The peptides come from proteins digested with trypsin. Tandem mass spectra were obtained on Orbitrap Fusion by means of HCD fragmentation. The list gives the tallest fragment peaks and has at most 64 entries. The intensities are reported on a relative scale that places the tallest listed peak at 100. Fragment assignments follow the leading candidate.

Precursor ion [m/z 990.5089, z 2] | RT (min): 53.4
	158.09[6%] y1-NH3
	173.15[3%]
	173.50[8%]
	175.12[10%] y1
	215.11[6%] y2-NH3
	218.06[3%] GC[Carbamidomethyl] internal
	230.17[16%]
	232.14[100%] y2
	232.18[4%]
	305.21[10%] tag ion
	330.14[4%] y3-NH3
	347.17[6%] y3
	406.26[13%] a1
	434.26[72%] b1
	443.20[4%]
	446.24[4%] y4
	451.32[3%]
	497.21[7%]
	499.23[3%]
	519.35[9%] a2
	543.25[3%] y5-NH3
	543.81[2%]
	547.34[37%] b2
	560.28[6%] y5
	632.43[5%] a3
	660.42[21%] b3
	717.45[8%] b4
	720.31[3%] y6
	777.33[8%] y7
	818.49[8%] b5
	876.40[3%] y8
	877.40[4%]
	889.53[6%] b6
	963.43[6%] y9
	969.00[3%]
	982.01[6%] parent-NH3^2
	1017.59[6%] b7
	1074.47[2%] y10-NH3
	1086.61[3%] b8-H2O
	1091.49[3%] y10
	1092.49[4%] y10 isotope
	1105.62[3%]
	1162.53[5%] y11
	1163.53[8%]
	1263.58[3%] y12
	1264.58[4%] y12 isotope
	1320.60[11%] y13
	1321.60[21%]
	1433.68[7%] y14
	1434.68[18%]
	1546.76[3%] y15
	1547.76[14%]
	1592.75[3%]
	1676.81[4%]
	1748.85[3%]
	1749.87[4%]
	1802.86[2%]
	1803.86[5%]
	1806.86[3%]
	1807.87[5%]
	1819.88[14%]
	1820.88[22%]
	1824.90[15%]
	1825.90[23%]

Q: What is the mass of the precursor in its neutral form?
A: Multiplying (m/z − 1.00728) by 2 gives a neutral mass of 1979.003 Da.

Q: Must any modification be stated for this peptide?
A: Yes, the peptide has a TMTpro tag on the N-terminus and carbamidomethylation on C11.

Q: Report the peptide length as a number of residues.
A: Number of residues: 16.

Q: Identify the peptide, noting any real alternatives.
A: {"[TMTpro]-EILGTAQSVGC[Carbamidomethyl]NVDGR": "99%"}

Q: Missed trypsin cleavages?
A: None.

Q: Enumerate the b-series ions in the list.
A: b1, b2, b3, b4, b5, b6 and b7.

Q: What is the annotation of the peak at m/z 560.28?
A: Peak m/z 560.28 -> y5: the last 5 residues (NVDGR), charge 1+.